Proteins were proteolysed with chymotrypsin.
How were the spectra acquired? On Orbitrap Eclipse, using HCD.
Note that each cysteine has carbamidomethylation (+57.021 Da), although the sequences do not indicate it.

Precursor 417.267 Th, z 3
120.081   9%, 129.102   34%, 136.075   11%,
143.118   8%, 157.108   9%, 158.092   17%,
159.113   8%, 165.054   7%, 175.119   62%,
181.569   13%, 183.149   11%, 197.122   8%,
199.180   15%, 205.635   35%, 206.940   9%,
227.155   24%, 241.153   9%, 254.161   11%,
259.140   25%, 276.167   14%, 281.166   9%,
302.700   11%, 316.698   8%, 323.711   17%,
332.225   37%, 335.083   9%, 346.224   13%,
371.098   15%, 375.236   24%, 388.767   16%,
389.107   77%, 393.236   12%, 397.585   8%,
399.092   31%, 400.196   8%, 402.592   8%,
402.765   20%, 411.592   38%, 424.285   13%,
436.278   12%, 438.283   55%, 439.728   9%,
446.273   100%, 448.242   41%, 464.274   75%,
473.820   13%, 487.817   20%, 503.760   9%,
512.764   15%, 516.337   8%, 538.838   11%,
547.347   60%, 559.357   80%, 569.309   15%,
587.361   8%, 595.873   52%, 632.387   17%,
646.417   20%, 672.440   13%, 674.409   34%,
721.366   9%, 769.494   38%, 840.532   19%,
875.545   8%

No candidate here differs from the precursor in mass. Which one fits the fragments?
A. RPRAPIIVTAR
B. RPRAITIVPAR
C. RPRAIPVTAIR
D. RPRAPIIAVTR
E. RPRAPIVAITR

D fits best. Matched b and y ions: 12 for A, 7 for B, 10 for C, 16 for D and 12 for E.

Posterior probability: 0.99
Marked peaks:
175.119  y1
276.167  y2
375.236  y3
446.273  y4
559.357  y5
672.440  y6
769.494  y7
840.532  y8
547.347  y10++
254.161  b2
205.635  b3++
241.153  b4++
346.224  b6++
402.765  b7++
438.283  b8++
487.817  b9++
157.108  y1-H2O
158.092  y1-NH3
259.140  y2-NH3
538.838  y10-NH3++
393.236  b3-NH3
197.122  b3-NH3++
464.274  b4-NH3
281.166  b5-NH3++
674.409  b6-NH3
411.592  prec-NH3+++